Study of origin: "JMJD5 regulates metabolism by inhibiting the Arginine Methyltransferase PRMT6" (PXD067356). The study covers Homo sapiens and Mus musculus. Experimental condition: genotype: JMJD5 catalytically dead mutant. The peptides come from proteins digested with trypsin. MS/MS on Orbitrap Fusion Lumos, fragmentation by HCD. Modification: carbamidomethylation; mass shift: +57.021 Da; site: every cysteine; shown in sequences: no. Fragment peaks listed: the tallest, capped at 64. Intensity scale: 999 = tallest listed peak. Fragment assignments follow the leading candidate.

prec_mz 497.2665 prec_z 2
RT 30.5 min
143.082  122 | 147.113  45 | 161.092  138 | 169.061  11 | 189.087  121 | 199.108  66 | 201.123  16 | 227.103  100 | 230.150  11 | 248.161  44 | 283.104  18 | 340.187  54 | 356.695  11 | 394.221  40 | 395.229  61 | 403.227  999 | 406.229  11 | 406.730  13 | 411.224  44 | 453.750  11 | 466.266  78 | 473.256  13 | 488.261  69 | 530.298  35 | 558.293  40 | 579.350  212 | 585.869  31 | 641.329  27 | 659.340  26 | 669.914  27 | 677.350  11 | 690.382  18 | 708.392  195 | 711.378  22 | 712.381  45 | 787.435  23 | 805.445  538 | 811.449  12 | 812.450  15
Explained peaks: 147.113 is y1, 248.161 is y2, 395.229 is y3, 466.266 is y4, 579.350 is y5, 708.392 is y6, 805.445 is y7, 403.227 is y7^2+, 453.750 is y8^2+, 189.087 is b2, 230.150 is y2-H2O, 690.382 is y6-H2O, 787.435 is y7-H2O, 394.221 is y7-H2O^2+, 161.092 is a2, 488.261 is prec-H2O^2+, 199.108 is internal-TP, 227.103 is internal-PE, 340.187 is internal-PEL, 411.224 is internal-PELA, 558.293 is internal-PELAF, 659.340 is internal-PELAFT
Call: STPELAFTK (0.99)
Mods: none
Calculated mass: 992.5179 Da
Bonds covered: 8 of 8
Protein: Pleckstrin homology domain-containing family G member 1 (PLEKHG1, Q9ULL1)
Protein's organism: Homo sapiens